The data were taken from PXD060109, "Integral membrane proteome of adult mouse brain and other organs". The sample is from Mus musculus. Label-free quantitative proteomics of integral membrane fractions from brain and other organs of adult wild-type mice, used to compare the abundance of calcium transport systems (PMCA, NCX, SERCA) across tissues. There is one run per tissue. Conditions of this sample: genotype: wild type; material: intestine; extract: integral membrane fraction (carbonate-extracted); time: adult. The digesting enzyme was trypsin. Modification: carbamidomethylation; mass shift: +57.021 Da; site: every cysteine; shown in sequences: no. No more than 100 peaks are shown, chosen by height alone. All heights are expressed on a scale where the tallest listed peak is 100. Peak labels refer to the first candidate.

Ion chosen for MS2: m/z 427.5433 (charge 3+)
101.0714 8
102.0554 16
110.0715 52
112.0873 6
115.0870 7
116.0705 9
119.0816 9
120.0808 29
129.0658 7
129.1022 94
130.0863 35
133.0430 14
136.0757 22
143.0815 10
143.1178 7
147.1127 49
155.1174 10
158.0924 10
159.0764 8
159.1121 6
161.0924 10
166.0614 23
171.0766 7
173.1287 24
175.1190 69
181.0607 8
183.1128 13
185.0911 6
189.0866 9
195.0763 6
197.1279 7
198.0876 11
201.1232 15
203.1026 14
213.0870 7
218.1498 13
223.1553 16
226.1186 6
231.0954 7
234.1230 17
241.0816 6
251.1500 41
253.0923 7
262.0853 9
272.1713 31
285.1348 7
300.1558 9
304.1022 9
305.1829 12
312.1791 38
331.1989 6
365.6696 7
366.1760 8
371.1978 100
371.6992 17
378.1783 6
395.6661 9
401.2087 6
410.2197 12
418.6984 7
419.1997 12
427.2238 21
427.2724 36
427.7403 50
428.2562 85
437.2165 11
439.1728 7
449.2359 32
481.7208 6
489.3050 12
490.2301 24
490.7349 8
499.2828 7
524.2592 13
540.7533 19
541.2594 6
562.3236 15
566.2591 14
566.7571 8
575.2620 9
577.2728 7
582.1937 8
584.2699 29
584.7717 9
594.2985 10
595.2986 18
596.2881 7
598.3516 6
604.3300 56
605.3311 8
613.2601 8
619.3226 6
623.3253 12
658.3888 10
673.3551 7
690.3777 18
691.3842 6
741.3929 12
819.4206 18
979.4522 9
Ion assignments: 175.1190: y1, 312.1791: y2, 449.2359: y3, 562.3236: y4, 690.3777: y5, 819.4206: y6, 979.4522: y7, 490.2301: y7²⁺, 540.7533: y8²⁺, 584.2699: y9²⁺, 201.1232: b2, 158.0924: y1-NH3, 673.3551: y5-NH3, 401.2087: y6-H2O²⁺, 481.7208: y7-NH3²⁺, 575.2620: y9-H2O²⁺, 183.1128: b2-H2O, 173.1287: a2, 101.0714: imm(Q), 102.0554: imm(E), 110.0715: imm(H), 112.0873: imm(R-NH3), 133.0430: imm(C(cam)), 490.7349: y7²⁺+i, 541.2594: y8²⁺+i, 584.7717: y9²⁺+i, 691.3842: y5+i
Assignment: LSTCEQLHHR 0.99
Molecular formula: C52H85N19O17S; Calculated monoisotopic mass: 1279.6092 Da; Error: -0.8 ppm; Explained intensity: 29%; Protein: Phosphatidylinositol N-acetylglucosaminyltransferase subunit Q (Pigq, Q9QYT7)
Further peaks fit a co-eluting peptide: LHDALSAK/2 at m/z 427.74, with 147.1127: y1, 218.1498: y2, 251.1500: b2, 305.1829: y3, 366.1760: b3, 437.2165: b4, 489.3050: y5, 604.3300: y6, 741.3929: y7